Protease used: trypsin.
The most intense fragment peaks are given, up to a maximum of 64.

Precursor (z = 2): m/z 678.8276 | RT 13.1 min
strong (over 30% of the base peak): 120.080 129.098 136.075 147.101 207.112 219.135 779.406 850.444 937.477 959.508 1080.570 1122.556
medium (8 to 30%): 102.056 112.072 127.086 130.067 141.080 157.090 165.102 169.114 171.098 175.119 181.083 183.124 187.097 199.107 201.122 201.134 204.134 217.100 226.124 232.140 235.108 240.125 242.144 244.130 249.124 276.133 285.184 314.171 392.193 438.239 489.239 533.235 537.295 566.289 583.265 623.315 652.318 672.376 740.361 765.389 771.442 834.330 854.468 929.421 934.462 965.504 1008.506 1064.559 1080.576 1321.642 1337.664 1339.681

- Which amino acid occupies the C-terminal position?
  The residue is lysine (K).

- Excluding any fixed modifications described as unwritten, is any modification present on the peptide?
  Negative.

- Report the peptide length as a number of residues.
  16 residues.

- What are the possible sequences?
  AYGGASAVGGGAFSGK
Conf.: very strong
Other possibilities: none

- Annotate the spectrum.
  136.075,immonium Y
120.080,immonium F
779.406,y9
207.112,a2
937.477,y11
1122.556,y14
850.444,y10
623.315,y7
217.100,b2-H2O
235.108,b2
1008.506,y12
438.239,y4
566.289,y6
276.133,int. GAF
204.134,y2

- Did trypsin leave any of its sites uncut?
  No missed cleavages.

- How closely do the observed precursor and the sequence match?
  The theoretical value, m/z 678.8308, yields a relative error of -4.7 ppm.